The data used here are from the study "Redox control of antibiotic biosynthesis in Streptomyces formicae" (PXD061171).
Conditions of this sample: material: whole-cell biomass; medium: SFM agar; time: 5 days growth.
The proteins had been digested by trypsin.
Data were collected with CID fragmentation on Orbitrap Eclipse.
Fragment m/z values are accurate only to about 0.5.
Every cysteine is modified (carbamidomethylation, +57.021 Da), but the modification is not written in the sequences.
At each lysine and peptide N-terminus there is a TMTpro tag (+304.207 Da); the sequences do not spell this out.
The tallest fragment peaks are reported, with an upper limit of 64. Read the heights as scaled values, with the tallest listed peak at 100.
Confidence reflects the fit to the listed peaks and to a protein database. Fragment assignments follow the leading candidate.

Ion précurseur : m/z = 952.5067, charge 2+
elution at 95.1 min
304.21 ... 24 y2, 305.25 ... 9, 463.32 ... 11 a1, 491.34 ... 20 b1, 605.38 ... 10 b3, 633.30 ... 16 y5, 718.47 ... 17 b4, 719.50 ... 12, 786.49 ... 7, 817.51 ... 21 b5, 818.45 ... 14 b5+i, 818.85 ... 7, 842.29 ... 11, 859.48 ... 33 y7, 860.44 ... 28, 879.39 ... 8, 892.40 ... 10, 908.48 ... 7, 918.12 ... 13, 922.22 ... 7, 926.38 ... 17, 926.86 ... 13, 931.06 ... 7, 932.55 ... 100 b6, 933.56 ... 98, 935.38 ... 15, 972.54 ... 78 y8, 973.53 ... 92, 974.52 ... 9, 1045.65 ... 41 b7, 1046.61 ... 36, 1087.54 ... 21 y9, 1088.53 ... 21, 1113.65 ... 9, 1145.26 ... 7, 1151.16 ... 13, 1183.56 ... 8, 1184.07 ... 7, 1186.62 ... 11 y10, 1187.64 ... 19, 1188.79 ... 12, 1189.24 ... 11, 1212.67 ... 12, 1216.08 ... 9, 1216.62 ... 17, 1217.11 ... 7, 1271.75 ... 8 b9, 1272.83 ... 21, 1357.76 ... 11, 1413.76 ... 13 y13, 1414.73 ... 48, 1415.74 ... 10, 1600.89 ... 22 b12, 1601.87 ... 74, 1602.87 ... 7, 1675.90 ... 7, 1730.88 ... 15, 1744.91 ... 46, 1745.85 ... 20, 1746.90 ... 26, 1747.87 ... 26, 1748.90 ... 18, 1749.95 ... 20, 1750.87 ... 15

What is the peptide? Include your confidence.
* WGGLVDLPETLDER (99%)

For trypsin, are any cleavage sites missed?
None present.